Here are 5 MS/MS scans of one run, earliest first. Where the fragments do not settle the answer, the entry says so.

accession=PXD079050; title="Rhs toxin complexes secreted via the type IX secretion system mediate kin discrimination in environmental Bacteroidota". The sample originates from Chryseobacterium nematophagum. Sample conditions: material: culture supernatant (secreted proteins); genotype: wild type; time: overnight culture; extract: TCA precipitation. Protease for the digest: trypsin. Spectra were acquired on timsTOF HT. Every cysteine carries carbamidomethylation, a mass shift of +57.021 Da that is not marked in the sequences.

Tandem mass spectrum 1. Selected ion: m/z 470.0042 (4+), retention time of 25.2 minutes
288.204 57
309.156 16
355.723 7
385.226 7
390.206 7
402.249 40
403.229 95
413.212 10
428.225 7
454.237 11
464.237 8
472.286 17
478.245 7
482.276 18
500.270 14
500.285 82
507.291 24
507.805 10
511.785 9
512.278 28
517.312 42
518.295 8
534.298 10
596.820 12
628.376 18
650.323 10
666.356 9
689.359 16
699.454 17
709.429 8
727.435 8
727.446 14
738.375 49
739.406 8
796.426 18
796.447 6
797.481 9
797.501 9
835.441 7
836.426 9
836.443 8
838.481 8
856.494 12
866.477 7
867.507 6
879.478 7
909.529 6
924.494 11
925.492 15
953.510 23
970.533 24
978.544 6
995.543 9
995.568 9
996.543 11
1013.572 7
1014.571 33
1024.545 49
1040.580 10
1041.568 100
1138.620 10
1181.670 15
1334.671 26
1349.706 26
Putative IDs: no reliable match
Observed mass: 1875.988 Da

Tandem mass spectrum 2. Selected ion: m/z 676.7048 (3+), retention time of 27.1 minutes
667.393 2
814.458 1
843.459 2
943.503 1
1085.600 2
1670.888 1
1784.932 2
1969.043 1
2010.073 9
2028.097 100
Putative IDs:
* RPTVNVFENKN(deam)KIENPK, 75%
* RPTVNVFENKNKIEN(deam)PK, 5%
* another sequence or form, 20%
Same sequence; the site is what is uncertain.
Observed mass: 2027.093 Da
Peaks accounted for (first sequence): 667.393: b6; 814.458: b7; 843.459: y7; 943.503: b8; 1085.600: y9; 1670.888: b14; 1784.932: b15; 2028.097: p

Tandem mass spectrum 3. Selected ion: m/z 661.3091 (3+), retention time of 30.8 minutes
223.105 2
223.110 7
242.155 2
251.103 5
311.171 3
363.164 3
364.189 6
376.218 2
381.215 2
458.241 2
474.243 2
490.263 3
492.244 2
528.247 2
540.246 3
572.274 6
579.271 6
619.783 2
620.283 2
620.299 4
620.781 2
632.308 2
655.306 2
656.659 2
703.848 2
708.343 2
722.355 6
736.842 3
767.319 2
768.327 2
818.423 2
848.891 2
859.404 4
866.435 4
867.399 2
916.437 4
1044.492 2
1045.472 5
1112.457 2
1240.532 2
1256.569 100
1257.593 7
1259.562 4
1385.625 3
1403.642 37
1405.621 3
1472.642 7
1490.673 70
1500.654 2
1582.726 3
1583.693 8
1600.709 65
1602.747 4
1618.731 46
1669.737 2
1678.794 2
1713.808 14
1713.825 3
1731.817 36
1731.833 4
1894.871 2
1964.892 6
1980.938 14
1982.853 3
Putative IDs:
* SYIQSFPNQ(deam)GHTMNASAK, 55%
* SYIQSFPN(deam)QGHTMNASAK, 40%
Same sequence; the site is what is uncertain.
Observed mass: 1980.905 Da
Peaks accounted for (first sequence): 223.110: a2; 251.103: b2; 364.189: b3; 376.218: y4; 474.243: b4-H2O; 490.263: y5; 492.244: b4; 540.246: y15 3+; 579.271: b5; 619.783: y12-H2O 2+; 620.283: y12-NH3 2+; 620.781: y12-NH3 2+ isotope; 655.306: p-H2O 3+; 708.343: b6-H2O; 722.355: y7; 736.842: y14-H2O 2+; 859.404: y8; 916.437: y9; 1045.472: y10; 1256.569: y12; 1385.625: y13-H2O; 1403.642: y13; 1472.642: y14-H2O; 1490.673: y14; 1600.709: y15-H2O; 1618.731: y15; 1713.808: y16-H2O; 1731.817: y16; 1894.871: y17

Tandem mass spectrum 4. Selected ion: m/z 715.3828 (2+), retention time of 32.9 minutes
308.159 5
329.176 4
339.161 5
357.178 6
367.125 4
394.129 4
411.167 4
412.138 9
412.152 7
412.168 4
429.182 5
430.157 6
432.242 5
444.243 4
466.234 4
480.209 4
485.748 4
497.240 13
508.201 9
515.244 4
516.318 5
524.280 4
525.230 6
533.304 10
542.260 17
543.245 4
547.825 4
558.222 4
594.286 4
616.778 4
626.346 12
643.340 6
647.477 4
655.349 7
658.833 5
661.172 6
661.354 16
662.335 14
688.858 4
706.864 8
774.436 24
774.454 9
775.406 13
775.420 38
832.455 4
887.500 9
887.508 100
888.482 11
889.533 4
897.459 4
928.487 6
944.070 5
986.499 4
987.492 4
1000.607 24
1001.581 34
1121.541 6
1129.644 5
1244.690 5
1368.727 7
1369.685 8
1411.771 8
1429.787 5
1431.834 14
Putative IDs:
* ANN(deam)Q(deam)IILQTSTPK, 60%
* AN(deam)NQ(deam)IILQTSTPK, 25%
* another sequence or form, 15%
Same sequence; the site is what is uncertain.
Observed mass: 1428.751 Da
Peaks accounted for (first sequence): 412.152: b4-H2O; 430.157: b4; 432.242: y4; 515.244: a5; 525.230: b5-H2O; 543.245: b5; 643.340: y6-H2O; 661.354: y6; 706.864: p-NH3 2+; 774.436: y7; 887.508: y8; 897.459: b8; 1000.607: y9; 1129.644: y10; 1244.690: y11

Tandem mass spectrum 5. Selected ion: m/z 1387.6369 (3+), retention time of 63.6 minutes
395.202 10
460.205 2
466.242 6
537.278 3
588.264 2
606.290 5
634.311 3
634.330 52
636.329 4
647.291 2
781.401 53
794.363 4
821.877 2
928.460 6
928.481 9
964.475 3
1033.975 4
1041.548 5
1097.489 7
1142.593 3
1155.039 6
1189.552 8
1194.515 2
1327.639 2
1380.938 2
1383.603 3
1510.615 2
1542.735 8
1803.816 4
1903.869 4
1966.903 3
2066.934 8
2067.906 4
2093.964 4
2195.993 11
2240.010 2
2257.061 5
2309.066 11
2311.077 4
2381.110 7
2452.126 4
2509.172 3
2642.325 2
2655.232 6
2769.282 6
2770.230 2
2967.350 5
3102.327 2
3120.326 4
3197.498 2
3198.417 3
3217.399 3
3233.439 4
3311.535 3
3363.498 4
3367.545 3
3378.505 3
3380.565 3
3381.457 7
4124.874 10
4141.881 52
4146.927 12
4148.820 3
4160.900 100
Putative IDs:
* SNVGTFSTGLDDPTNFGAALQYTCTNN(deam)GNTLFFPAAGYR, 70%
* SNVGTFSTGLDDPTNFGAALQYTCTN(deam)NGNTLFFPAAGYR, 15%
* SNVGTFSTGLDDPTNFGAALQYTCTNNGN(deam)TLFFPAAGYR, 10%
Same sequence; the site is what is uncertain.
Observed mass: 4159.889 Da
Peaks accounted for (first sequence): 395.202: y3; 466.242: y4; 537.278: y5; 606.290: b6; 634.330: y6; 781.401: y7; 794.363: b8; 928.460: y8; 964.475: b10; 1041.548: y9; 1142.593: y10; 1155.039: y20 2+; 1194.515: b12; 1542.735: y14; 1803.816: y16; 2067.906: y18; 2093.964: b21; 2195.993: y19; 2240.010: b22-NH3; 2257.061: b22; 2309.066: y20; 2655.232: y24; 2769.282: y25; 2967.350: y27; 3102.327: b30-H2O; 3120.326: b30; 3233.439: b31; 3363.498: b32-NH3; 3367.545: y31; 4160.900: p